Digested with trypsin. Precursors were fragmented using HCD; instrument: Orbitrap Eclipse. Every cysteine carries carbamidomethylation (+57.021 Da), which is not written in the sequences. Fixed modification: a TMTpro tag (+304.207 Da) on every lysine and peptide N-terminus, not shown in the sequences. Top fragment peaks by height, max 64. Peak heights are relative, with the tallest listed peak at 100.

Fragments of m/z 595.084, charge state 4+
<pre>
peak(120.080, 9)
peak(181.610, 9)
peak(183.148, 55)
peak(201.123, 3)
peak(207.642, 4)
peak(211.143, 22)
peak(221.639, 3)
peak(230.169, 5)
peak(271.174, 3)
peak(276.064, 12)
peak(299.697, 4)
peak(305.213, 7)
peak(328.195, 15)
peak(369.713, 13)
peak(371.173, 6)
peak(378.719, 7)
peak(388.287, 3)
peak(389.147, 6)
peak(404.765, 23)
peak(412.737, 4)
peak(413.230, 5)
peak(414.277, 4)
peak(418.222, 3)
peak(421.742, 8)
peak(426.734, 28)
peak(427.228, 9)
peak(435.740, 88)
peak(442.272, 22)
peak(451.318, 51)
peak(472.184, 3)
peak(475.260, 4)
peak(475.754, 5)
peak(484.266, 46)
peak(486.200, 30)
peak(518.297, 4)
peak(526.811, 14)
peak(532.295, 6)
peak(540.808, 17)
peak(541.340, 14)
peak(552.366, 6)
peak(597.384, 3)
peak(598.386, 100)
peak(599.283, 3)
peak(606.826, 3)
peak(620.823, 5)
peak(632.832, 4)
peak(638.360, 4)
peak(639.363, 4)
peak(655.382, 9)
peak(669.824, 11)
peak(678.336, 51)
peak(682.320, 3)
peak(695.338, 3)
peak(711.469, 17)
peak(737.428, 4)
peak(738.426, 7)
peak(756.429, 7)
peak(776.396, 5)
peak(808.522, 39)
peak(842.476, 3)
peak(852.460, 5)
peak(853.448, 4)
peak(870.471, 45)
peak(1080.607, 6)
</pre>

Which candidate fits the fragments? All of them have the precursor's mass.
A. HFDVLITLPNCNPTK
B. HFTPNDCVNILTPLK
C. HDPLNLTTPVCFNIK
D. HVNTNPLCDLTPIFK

D = HVNTNPLCDLTPIFK. In terms of matched b and y ions, the counts are 4 for A, 4 for B, 3 for C and 21 for D.

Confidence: 99%
Assignments:
- 451.318: y1
- 598.386: y2
- 299.697: y2^2
- 711.469: y3
- 808.522: y4
- 404.765: y4^2
- 442.272: b1
- 221.639: b1^2
- 541.340: b2
- 271.174: b2^2
- 655.382: b3
- 328.195: b3^2
- 756.429: b4
- 378.719: b4^2
- 870.471: b5
- 435.740: b5^2
- 484.266: b6^2
- 1080.607: b7
- 540.808: b7^2
- 620.823: b8^2
- 678.336: b9^2
- 638.360: b3-17
- 738.426: b4-18
- 369.713: b4-18^2
- 852.460: b5-18
- 853.448: b5-17
- 426.734: b5-18^2
- 427.228: b5-17^2
- 475.260: b6-18^2
- 475.754: b6-17^2
- 532.295: b7-17^2
- 669.824: b9-17^2
- 776.396: b11-18^2
- 414.277: a1
- 842.476: a5
- 183.148: int PL-28
- 211.143: int PL
- 276.064: int CD
- 371.173: int PLC
- 389.147: int LCD
- 486.200: int PLCD
- 599.283: int PLCDL
- 120.080: Imm-F
- 305.213: whole tag